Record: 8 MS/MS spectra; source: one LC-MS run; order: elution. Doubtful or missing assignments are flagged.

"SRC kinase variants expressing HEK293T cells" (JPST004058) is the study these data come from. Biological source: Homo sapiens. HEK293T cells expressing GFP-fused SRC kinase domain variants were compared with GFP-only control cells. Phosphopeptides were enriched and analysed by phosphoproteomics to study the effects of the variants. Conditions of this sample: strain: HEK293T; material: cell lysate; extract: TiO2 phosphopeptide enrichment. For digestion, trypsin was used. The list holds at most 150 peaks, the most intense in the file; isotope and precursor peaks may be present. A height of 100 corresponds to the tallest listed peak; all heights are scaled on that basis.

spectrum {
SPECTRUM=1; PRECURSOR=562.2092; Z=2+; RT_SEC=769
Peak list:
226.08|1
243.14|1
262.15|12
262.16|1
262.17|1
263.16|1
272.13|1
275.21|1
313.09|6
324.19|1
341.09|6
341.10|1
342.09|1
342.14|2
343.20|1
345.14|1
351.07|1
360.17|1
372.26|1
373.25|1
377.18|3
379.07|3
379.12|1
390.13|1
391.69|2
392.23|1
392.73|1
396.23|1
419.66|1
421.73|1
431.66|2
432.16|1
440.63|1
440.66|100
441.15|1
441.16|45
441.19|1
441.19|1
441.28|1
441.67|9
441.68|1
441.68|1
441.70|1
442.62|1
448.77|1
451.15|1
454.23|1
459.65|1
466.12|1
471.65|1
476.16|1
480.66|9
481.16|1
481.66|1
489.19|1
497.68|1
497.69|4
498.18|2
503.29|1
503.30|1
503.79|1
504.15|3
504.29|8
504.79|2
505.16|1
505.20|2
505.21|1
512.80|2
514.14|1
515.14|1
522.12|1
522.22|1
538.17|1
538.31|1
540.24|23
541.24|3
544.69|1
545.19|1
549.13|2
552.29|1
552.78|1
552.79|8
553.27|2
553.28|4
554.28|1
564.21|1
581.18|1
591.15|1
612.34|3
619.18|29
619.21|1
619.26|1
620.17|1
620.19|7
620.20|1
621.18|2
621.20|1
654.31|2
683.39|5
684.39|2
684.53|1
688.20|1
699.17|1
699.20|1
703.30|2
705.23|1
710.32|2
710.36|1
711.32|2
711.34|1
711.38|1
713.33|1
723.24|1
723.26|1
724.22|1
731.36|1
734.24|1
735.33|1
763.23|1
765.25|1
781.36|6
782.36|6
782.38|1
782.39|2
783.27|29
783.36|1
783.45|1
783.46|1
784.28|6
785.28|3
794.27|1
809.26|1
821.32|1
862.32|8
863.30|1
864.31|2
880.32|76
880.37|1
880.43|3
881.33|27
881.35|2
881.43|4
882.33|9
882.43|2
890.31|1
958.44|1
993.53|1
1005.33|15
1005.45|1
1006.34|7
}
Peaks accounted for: 440.66: y6^2; 880.32: y6; 441.16: y6^2 iso1; 619.18: int(PY(+79.97)YD); 783.27: y5; 881.33: y6 iso1; 540.24: y4; 262.15: y2; 882.33: y6 iso2; 497.69: y7^2; 377.18: y3; 504.15: int(PY(+79.97)Y); 541.24: y4 iso1; 431.66: y6-H2O^2; 765.25: y5-H2O; 505.16: int(PY(+79.97)Y) iso1; 863.30: y6-NH3; 522.22: y4-H2O; 432.16: y6-H2O^2 iso1; 522.12: int(Y(+79.97)YD)
Possible identities:
1. ENPY(+79.97)YDSR (confidence 0.98)
PTMs: phosphorylation on Y4; Bonds covered: 6 of 7

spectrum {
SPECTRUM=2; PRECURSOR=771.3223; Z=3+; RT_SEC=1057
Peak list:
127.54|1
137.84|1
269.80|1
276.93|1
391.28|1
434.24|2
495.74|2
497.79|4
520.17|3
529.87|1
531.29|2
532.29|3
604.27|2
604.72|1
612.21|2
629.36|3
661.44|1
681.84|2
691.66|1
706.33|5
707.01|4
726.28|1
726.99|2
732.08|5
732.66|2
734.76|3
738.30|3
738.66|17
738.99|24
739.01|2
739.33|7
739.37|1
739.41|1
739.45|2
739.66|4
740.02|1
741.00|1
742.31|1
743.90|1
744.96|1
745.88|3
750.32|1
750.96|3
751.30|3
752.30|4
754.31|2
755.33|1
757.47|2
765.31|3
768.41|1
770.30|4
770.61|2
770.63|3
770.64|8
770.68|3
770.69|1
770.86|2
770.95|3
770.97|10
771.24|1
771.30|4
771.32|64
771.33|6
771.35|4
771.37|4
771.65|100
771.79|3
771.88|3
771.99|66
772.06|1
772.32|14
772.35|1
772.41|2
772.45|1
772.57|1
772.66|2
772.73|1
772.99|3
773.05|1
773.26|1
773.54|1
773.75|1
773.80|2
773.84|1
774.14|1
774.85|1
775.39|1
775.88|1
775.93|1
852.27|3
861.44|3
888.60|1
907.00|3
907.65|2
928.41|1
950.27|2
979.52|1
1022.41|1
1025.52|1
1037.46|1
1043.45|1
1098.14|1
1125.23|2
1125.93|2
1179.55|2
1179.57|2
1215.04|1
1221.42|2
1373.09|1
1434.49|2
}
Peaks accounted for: 771.32: precursor^3; 738.99: precursor-H3PO4^3 iso1; 738.66: precursor-H3PO4^3; 852.27: b7-H3PO4; 745.88: y14^2; 765.31: precursor-H2O^3; 861.44: y8; 495.74: y9^2; 434.24: y4; 531.29: y5; 1434.49: b12-NH3; 950.27: b7; 681.84: y13^2; 1221.42: b10; 928.41: y17-H3PO4^2
Possible identities:
1. RDSS(+79.97)ES(+79.97)QLASTESDKPTTGR (confidence 0.55)
2. RDS(+79.97)S(+79.97)ESQLASTESDKPTTGR (confidence 0.20)
3. RDS(+79.97)SES(+79.97)QLASTESDKPTTGR (confidence 0.15)
4. none of these (confidence 0.10)
Same sequence; the site is what is uncertain.

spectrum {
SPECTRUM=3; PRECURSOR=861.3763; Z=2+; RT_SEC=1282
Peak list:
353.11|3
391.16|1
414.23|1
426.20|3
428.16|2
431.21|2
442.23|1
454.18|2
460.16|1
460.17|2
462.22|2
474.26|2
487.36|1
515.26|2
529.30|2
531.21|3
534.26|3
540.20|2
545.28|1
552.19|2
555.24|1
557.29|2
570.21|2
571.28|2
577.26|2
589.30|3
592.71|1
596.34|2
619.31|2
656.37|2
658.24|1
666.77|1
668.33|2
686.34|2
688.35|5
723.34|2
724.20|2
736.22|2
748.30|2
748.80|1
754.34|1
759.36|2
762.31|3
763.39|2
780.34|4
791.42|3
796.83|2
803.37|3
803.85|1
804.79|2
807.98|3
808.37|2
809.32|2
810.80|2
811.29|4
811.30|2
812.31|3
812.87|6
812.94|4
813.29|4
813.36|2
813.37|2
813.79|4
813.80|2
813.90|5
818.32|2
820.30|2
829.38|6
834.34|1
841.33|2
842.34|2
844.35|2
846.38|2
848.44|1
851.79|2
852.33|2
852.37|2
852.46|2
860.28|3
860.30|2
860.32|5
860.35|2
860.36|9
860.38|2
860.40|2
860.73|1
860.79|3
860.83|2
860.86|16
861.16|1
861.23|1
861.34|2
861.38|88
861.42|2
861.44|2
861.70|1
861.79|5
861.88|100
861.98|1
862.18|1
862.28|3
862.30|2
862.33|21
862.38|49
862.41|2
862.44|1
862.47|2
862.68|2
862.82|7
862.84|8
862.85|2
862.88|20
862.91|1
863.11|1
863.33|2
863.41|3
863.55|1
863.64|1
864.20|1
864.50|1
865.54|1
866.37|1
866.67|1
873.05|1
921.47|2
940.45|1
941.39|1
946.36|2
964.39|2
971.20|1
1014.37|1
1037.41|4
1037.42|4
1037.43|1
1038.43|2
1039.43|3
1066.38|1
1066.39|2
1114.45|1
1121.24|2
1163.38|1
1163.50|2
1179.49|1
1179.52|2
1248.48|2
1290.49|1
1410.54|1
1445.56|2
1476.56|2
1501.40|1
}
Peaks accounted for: 861.38: precursor^2; 829.38: precursor-CH4SO^2; 589.30: y5; 852.37: precursor-H2O^2; 1476.56: y12-H2O; 656.37: b6; 571.28: y5-H2O; 1248.48: b10; 1066.39: y8; 1179.49: y9; 414.23: b4; 1290.49: y10-H2O
Possible identities:
1. VKGEEIY(+79.97)SM(+15.99)DEGIR (confidence 0.85)
2. none of these (confidence 0.15)
PTMs: phosphorylation on Y7 and oxidation on M9; Bonds covered: 5 of 13

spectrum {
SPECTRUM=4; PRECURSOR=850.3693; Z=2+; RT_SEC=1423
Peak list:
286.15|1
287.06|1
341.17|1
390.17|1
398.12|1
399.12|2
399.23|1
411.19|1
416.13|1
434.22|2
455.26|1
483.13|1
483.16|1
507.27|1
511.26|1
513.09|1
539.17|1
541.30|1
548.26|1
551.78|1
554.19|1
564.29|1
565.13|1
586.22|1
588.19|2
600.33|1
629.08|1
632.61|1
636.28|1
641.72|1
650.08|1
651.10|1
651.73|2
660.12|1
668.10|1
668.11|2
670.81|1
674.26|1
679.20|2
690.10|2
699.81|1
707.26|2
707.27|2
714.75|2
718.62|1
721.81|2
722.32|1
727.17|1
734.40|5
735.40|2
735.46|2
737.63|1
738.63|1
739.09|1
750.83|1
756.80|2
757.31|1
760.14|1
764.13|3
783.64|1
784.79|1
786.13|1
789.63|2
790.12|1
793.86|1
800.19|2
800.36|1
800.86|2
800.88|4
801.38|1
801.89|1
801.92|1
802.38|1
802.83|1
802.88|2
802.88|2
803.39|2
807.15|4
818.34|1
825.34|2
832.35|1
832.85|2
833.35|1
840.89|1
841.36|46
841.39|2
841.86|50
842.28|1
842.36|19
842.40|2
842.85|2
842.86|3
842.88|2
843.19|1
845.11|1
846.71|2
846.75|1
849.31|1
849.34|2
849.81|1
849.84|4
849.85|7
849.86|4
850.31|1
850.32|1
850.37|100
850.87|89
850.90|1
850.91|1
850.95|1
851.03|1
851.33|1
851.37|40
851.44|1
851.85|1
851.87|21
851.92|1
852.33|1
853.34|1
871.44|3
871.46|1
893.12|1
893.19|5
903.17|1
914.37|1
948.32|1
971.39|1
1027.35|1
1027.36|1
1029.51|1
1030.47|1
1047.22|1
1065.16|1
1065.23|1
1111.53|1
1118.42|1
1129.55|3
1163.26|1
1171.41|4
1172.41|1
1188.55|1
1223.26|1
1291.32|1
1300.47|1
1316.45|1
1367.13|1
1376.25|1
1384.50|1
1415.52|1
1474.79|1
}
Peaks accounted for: 850.37: precursor^2; 850.87: precursor^2 iso1; 841.86: precursor-H2O^2 iso1; 841.36: precursor-H2O^2; 842.36: precursor-H2O^2 iso2; 734.40: y6; 842.86: precursor-H2O^2 iso3; 735.40: y6 iso1; 721.81: y11^2; 948.32: b7-H2O; 483.13: b3-H2O; 390.17: int(NFQ); 286.15: y2-NH3; 564.29: y4; 871.46: y7; 1111.53: y9-NH3; 1118.42: b9-H2O
Possible identities:
1. EQY(+79.97)AQEHGLNFQR (confidence 0.90)
PTMs: phosphorylation on Y3; Bonds covered: 4 of 12

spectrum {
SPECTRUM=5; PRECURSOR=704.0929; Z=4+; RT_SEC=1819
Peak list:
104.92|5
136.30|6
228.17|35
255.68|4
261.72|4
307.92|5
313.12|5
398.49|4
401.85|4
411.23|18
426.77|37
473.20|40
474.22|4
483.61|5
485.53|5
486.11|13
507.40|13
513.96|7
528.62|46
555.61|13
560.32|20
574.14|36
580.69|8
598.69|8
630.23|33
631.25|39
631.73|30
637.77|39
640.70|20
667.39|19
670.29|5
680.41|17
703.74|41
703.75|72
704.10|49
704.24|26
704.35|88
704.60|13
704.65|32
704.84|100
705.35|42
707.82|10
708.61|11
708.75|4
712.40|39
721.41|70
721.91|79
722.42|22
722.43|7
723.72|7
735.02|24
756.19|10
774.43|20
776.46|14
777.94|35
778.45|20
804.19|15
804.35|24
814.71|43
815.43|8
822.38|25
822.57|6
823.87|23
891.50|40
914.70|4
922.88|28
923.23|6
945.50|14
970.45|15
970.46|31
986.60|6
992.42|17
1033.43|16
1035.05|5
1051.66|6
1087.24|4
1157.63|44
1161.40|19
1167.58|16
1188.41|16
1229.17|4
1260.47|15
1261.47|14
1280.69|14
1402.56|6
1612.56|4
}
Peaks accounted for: 721.91: y13^2 iso1; 721.41: y13^2; 1157.63: y10; 712.40: y13-H2O^2; 228.17: b2; 777.94: y14^2; 630.23: b9^2; 722.42: y13^2 iso2; 778.45: y14^2 iso1; 774.43: y6; 580.69: b8^2
Possible identities:
1. VKETTY(+79.97)Y(+79.97)DVLGVKPNATQEELKK (confidence 0.85)
2. none of these (confidence 0.15)
PTMs: phosphorylation on Y6 and phosphorylation on Y7; Bonds covered: 6 of 22

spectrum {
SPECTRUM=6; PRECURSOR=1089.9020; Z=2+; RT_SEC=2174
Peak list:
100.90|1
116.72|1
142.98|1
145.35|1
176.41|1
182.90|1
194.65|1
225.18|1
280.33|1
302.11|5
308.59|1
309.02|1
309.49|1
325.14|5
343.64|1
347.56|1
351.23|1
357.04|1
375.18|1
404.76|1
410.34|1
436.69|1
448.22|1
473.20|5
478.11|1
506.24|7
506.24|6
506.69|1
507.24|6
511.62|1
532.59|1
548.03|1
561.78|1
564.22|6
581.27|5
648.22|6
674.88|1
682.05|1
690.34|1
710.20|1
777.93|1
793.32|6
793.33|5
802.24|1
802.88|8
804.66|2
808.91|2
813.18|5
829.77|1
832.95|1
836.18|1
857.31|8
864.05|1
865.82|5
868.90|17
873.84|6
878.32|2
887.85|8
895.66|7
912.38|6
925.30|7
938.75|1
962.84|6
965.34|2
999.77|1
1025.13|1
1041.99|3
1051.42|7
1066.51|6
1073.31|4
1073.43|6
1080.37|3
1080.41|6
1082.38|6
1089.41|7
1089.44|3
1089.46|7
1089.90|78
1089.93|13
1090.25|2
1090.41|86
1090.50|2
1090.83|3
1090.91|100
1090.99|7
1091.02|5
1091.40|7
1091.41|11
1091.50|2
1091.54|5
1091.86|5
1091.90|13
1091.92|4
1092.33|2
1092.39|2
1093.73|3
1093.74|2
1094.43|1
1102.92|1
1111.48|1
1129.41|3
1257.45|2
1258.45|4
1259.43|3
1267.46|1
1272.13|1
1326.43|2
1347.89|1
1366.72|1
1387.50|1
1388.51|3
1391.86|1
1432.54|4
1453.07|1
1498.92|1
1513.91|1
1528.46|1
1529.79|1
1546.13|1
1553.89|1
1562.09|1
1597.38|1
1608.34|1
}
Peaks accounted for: 1090.91: precursor^2 iso2; 1090.41: precursor^2 iso1; 1089.90: precursor^2; 857.31: y13-NH3^2; 506.24: y4; 1051.42: b8; 793.32: b6; 564.22: b4; 302.11: b2; 865.82: y13^2; 965.34: y7; 1257.45: y9; 878.32: y6
Possible identities:
1. WDFDTQEEYSEY(+79.97)MNNK (confidence 0.98)
PTMs: phosphorylation on Y12; Bonds covered: 9 of 15

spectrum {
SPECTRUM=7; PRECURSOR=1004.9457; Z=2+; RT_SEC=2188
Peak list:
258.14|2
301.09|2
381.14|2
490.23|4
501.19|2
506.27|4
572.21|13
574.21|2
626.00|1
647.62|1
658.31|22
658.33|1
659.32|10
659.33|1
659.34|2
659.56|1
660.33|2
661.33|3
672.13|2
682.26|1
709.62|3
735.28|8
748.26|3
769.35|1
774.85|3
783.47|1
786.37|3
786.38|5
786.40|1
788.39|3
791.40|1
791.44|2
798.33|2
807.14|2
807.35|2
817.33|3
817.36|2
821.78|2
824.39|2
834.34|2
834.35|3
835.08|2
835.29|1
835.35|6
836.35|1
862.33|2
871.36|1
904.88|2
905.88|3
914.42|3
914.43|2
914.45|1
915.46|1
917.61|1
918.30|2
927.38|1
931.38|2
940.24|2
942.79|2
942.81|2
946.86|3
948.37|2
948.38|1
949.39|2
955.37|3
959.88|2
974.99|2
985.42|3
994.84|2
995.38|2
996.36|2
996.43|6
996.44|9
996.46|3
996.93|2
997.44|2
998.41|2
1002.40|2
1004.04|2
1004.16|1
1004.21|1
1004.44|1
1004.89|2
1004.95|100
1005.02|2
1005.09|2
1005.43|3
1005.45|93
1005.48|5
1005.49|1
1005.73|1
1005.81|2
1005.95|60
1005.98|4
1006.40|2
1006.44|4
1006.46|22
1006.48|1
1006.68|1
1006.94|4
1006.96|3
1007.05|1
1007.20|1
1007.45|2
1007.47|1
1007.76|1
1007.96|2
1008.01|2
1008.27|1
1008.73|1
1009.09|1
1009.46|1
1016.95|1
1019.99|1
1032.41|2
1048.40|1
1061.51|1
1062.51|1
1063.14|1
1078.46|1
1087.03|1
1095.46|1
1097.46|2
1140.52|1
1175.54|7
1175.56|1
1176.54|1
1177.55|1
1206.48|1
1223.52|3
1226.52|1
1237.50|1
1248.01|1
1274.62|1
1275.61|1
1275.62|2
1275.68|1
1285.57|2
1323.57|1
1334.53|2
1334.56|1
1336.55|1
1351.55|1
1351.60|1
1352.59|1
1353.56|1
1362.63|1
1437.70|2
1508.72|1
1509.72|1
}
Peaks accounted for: 1004.95: precursor^2; 658.31: y6; 572.21: b5; 659.32: y6 iso1; 735.28: b6; 1175.54: y10; 996.43: precursor-NH3^2; 490.23: y4; 786.37: y7; 834.35: b7; 1223.52: b10; 904.88: y15^2; 997.44: precursor-NH3^2 iso2; 996.93: precursor-NH3^2 iso1; 1334.53: b11-NH3; 258.14: b3; 1275.62: y11 iso1; 1437.70: y12; 914.43: y8; 948.38: b8; 1274.62: y11; 1206.48: b10-NH3; 1508.72: y13; 1095.46: b9; 1176.54: y10 iso1; 1323.57: a11; 1351.55: b11; 769.35: y7-NH3; 1061.51: y9; 1509.72: y13 iso1
Possible identities:
1. SLGY(+79.97)AYVNFQQPADAER (confidence 0.99)
PTMs: phosphorylation on Y4; Bonds covered: 11 of 16

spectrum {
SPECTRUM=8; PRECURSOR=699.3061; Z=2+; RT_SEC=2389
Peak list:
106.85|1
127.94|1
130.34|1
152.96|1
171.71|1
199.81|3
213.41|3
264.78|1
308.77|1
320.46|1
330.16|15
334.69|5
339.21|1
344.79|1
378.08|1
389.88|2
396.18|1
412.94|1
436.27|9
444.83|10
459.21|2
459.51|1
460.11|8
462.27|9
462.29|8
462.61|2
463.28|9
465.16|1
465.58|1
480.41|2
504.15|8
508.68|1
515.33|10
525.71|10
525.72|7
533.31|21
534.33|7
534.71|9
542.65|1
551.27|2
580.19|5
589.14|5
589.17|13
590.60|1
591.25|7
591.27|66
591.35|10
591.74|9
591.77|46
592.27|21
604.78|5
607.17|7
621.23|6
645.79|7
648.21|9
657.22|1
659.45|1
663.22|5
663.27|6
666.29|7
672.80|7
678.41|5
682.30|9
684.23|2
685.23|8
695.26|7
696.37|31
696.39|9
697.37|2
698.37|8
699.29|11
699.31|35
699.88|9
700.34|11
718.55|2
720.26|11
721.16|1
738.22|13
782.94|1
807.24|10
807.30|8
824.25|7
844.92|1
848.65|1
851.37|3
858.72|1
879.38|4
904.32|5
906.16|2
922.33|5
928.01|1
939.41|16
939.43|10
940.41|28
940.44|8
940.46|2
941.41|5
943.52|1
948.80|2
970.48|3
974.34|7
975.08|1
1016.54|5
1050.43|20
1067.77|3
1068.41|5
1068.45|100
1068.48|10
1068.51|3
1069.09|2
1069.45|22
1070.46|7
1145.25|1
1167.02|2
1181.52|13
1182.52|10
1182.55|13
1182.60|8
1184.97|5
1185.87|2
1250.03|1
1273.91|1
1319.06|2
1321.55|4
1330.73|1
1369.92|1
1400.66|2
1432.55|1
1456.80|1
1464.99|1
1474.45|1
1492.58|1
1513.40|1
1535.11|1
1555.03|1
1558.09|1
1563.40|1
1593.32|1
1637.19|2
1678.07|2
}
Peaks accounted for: 1068.45: y8; 591.27: y9^2; 591.77: y9^2 iso1; 699.31: precursor^2; 696.37: y6; 533.31: y5; 592.27: y9^2 iso2; 1050.43: y8-H2O; 939.41: y7; 330.16: b3; 1181.52: y9; 1182.52: y9 iso1; 462.27: y4; 525.72: y8-H2O^2; 684.23: b5-H2O; 697.37: y6 iso1; 459.21: b4
Possible identities:
1. SEIEY(+79.97)YAMLAK (confidence 0.99)
PTMs: phosphorylation on Y5; Bonds covered: 6 of 10